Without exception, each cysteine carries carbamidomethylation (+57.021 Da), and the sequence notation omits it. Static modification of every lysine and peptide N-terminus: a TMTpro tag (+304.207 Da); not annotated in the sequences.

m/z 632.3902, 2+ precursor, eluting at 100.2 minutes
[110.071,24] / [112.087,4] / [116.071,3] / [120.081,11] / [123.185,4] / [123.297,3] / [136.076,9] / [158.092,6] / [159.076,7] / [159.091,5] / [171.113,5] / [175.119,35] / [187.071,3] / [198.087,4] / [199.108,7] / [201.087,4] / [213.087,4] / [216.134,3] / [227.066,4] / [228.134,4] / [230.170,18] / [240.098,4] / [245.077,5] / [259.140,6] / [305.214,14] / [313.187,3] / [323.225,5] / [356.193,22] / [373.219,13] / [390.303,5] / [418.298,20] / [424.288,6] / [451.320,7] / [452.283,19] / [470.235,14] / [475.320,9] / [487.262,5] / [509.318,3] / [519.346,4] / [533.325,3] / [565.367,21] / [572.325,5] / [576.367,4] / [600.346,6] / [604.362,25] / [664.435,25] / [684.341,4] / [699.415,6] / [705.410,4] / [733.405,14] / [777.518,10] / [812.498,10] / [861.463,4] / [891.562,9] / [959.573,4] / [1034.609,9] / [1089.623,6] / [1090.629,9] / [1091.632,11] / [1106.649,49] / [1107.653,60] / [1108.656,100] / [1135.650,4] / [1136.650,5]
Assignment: FIVLNPTR (very strong, 99%)
PTMs: only the fixed ones | Chemical formula: C53[13C]7H99N13[15N]2O14 | Calculated mass: 1262.7671 Da | Share of listed intensity explained: 33% | Cleavages seen: 6 of 7 | Protein match: Protein PALS2 (PALS2, Q9NZW5)
Annotated peaks: 175.119 = y1; 664.435 = b3; 356.193 = y3-NH3; 565.367 = b2; 452.283 = b1; 305.214 = intact tag; 470.235 = y4-NH3; 373.219 = y3; 120.081 = immonium F; 812.498 = y7; 777.518 = b4; 891.562 = b5; 600.346 = y5; 424.288 = a1; 699.415 = y6; 158.092 = y1-NH3; 259.140 = y2-NH3; 487.262 = y4; 112.087 = immonium R-NH3

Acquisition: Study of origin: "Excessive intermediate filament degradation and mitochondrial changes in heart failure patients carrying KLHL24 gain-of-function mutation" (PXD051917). organism=Homo sapiens. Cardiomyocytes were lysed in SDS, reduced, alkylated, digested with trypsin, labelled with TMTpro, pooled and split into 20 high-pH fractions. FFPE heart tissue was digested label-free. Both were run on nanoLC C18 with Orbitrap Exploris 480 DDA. Protease: trypsin. Mass spectrometer: Orbitrap Exploris 480. Fragmentation method: HCD.